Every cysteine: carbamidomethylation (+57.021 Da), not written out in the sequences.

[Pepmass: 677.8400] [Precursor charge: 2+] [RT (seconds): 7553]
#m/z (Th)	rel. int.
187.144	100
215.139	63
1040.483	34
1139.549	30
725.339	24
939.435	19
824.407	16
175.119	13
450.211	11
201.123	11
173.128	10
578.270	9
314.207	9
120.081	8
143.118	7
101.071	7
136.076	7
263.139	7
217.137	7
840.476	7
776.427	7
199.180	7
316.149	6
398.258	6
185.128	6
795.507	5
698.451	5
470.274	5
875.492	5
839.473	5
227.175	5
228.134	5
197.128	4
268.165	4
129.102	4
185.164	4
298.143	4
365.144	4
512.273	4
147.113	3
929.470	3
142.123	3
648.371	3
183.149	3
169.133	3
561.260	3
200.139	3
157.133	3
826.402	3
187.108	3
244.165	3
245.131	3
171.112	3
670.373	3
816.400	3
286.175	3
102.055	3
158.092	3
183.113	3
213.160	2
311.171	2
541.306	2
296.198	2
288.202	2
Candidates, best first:
1. TIVTDVFQGSMR selected as M+1 | probable, 90%
Modifications: none; Protein match: Ubiquitin carboxyl-terminal hydrolase 39 (USP39, Q53GS9); Residues: 343-354; Species: Homo sapiens
Fragment matches: 101.07 = imm(Q), 120.08 = imm(F), 158.09 = y1-NH3+, 173.13 = internal VT-CO, 175.12 = y1+, 183.11 = internal VT-H2O, 185.16 = internal IV-CO, 187.14 = a2+, 197.13 = b2-H2O+, 201.12 = internal VT, 213.16 = internal IV, 215.14 = b2+, 296.20 = b3-H2O+, 314.21 = b3+, 316.15 = internal VTD, 450.21 = y4+, 512.27 = b5-H2O+, 578.27 = y5+, 725.34 = y6+, 824.41 = y7+, 939.44 = y8+, 1040.48 = y9+, 1139.55 = y10+

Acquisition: Taxonomy: Homo sapiens. Proteins were cut into peptides with trypsin. For these spectra the fragmentation method was HCD.